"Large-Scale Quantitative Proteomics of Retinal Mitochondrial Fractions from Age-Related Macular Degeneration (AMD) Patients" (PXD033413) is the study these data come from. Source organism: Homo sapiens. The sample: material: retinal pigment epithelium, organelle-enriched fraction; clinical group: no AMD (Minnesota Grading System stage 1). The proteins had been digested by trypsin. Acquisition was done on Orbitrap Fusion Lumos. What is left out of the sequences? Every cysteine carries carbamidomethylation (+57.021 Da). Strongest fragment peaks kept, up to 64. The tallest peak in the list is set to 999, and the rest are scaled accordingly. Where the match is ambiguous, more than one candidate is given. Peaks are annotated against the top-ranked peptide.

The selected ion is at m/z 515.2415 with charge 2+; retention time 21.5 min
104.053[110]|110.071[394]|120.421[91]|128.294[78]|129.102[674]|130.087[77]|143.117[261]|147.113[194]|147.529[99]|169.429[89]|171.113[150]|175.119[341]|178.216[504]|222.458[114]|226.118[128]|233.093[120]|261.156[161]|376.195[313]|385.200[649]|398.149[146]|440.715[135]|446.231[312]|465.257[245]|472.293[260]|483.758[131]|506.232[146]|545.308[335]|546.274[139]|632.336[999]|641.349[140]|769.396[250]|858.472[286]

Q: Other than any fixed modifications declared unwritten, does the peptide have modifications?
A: None.

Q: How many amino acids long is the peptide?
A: Peptide length = 9 residues.

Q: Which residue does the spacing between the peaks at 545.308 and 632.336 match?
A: gap=87.028; residue=serine (S); residue mass=87.032

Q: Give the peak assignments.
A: 104.053 -> immonium M | 110.071 -> immonium H | 143.117 -> int. VA-CO | 171.113 -> int. VA | 175.119 -> y1 | 233.093 -> a2 | 376.195 -> y7-H2O++ | 385.200 -> y7++ | 398.149 -> b3 | 440.715 -> y8-H2O++ | 446.231 -> y4 | 506.232 -> precursor-H2O++ | 545.308 -> y5 | 632.336 -> y6 | 769.396 -> y7

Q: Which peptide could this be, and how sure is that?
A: MEHSVAAER (prob. 0.99)

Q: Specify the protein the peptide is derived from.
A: Acyl-coenzyme A thioesterase 11 (ACOT11, Q8WXI4), residues 172 to 180.

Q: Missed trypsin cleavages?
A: No.

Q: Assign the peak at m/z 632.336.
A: You are looking at y6 at m/z 632.336, which corresponds to the last 6 residues (SVAAER), charge 1+.